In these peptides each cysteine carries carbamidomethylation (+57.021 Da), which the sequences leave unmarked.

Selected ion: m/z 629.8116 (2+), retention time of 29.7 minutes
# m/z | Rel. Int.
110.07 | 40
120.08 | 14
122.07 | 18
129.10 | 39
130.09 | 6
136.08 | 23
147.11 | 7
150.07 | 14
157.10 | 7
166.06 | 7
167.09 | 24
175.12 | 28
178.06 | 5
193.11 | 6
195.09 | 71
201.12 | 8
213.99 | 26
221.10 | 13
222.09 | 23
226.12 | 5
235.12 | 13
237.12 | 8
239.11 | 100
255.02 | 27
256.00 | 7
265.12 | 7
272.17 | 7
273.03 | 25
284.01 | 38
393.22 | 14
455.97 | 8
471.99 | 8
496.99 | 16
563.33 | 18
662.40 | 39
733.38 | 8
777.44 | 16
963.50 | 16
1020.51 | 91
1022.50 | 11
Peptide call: THGGEDVAVFAR
Confidence in the match: 99%
PTMs: none | Chemical formula: C54H83N17O18 | Precursor error: -1.2 ppm | Explained intensity: 56% | Bond coverage: 7 of 11 | Organism: Homo sapiens | Observed mass: 1257.609 Da
Fragment ions:
y(1) 175.12
y(3) 393.22
y(5) 563.33
y(6) 662.40
y(7) 777.44
y(9) 963.50
y(10) 1020.51
b(2) 239.11
b(2)-H2O 221.10
int(HG-CO) 167.09
int(HG) 195.09
H immonium 110.07
F immonium 120.08

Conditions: Sampled organism(s): Homo sapiens. Peptides were fragmented with HCD.